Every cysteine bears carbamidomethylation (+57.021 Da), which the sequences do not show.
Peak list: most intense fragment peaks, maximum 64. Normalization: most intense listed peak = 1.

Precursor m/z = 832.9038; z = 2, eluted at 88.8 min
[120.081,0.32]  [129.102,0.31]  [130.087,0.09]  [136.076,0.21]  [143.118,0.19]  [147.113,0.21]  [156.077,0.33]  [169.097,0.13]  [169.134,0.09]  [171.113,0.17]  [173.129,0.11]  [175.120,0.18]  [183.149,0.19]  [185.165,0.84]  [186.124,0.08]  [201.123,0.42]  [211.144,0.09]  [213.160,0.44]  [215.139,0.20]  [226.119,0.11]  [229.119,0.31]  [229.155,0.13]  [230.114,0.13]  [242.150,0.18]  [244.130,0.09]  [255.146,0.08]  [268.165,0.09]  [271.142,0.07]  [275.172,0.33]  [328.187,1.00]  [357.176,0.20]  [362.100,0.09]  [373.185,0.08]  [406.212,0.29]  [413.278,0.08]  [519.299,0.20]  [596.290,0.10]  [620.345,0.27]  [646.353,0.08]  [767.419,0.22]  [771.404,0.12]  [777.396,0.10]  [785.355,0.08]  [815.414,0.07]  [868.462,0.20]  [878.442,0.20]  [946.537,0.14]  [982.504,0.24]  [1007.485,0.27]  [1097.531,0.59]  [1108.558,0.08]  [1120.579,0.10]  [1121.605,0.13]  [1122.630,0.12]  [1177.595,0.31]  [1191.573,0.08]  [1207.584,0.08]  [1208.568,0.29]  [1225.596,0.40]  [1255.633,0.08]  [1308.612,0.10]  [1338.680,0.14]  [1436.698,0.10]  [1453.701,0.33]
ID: GLADMGLETMTEIQR [99%]
Chemical formula: C68H117N19O25S2
Precursor mass error: +1.3 ppm
Matched intensity: 16%
Observed mass: 1663.793 Da
Peaks accounted for:
1177.60  y10
1007.49  y8
357.18  b4
878.44  y7
143.12  a2
175.12  y1
242.15  b3
171.11  b2
777.40  y6
1308.61  y11
1120.58  y9
646.35  y5
Apparently also in the isolation window: VLDLQDNTFTLMGAK (2+), giving y1 147.11, b2 213.16, y3 275.17, b3 328.19, y4 406.21, y5 519.30, y6 620.35, y7 767.42, y8 868.46, y9 982.50, y10 1097.53, y11 1225.60, y12 1338.68, y13 1453.70

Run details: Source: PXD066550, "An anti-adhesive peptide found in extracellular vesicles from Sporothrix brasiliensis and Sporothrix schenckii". Sample origin: Sporothrix sp. The digest was prepared with trypsin. Fragmentation: HCD; instrument: Orbitrap Exploris 480.